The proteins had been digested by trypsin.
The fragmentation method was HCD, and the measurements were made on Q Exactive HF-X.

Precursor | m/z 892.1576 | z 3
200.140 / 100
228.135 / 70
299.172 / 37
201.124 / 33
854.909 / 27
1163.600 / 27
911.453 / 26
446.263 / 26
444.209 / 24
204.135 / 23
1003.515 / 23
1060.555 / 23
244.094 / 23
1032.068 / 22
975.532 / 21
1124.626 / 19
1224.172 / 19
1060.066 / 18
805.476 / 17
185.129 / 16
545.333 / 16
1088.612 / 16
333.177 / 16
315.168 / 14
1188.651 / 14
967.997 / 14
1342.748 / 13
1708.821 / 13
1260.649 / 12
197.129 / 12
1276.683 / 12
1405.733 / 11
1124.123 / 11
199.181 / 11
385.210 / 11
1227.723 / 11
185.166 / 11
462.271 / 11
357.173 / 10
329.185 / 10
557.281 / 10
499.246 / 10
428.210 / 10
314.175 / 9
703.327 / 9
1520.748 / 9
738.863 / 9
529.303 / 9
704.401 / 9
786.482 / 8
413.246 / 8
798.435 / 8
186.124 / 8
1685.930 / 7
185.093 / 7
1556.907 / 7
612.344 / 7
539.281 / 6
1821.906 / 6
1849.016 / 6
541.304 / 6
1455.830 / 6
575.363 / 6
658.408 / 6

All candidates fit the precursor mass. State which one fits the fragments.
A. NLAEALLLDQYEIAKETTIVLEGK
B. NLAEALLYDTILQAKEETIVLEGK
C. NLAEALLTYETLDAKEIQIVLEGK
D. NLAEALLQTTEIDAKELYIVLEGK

C - NLAEALLTYETLDAKEIQIVLEGK.

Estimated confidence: almost certain, 99%
Fragment matches: LA internal 185.129; y2-H2O 186.124; a2 200.140; y2 204.135; b2 228.135; b3 299.172; LAE internal 314.175; y3-H2O 315.168; AKE internal 329.185; y3 333.177; LAEA internal 385.210; b4 428.210; DAKE internal 444.209; y4 446.263; b5 499.246; y5 545.333; b6 612.344; y6 658.408; y7 786.482; y17²⁺ 975.532; y18²⁺ 1032.068; y19²⁺ 1088.612; y20²⁺ 1124.123; y20²⁺ 13C 1124.626; y21²⁺ 1188.651; y22²⁺ 1224.172; y11 1227.723; y12 1342.748; y13 1455.830; y14 1556.907; y15 1685.930; y16 1849.016